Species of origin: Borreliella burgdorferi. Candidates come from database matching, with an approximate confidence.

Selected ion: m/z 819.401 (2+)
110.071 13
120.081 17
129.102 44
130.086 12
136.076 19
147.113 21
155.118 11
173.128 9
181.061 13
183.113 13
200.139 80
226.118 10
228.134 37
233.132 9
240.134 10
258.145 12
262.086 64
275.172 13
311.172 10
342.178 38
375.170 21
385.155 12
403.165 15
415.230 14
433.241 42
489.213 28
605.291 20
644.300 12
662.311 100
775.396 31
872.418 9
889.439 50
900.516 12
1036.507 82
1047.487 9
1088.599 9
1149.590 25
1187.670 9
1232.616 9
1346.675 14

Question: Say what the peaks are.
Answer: y1 = 147.113, y2 = 275.172, y4 = 433.241, y6 = 605.291, y7 = 662.311, y8 = 775.396, y9 = 889.439, y10 = 1036.507, y11 = 1149.590, b2 = 228.134, b3 = 342.178, b4 = 489.213, y1-H2O = 129.102, y1-NH3 = 130.086, y2-NH3 = 258.145, y4-H2O = 415.230, y7-H2O = 644.300, y9-NH3 = 872.418, y12-CH4SO = 1232.616, y13-CH4SO = 1346.675, a2 = 200.139, internal NM(+15.99) = 262.086, internal INM(+15.99) = 375.170, imm. F = 120.081

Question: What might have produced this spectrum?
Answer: NINM(+15.99)IFNIGGDGTQK (0.99)